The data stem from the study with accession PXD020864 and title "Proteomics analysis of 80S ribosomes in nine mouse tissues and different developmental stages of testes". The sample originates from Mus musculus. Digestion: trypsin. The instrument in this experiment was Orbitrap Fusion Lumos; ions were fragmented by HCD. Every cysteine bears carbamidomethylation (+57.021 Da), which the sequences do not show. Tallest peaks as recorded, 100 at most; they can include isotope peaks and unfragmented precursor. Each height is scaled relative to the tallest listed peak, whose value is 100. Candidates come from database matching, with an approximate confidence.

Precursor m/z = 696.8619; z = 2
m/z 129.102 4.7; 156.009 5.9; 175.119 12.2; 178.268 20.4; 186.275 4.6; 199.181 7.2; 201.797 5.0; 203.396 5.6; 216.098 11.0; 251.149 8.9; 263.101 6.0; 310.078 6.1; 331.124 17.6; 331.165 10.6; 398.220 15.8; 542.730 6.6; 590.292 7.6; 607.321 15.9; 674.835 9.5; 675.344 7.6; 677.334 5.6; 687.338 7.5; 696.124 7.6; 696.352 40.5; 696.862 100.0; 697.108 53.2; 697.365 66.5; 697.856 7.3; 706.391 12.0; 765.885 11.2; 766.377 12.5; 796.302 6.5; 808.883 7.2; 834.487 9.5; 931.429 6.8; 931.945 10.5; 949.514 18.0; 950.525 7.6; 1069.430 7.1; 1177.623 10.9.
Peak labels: 175.119: y1 +R; 607.321: y5; 706.391: y6 +V; 834.487: y7 +K; 949.514: y8 +D; 1177.623: y10 +DL; 216.098: b2 +SQ; 331.124: b3 +D; 590.292: y5-NH3; 696.862: p 2+; 697.365: p 2+ isotope; 950.525: y8 isotope
Best candidate: SQDLDKVMSTLR, probability 0.99
Modifications: none
Molecular formula: C57H101N17O21S
Monoisotopic mass: 1391.7079 Da
Precursor mass error: +1.0 ppm
Bonds covered: 7 of 11
Precursor neutral mass: 1391.709 Da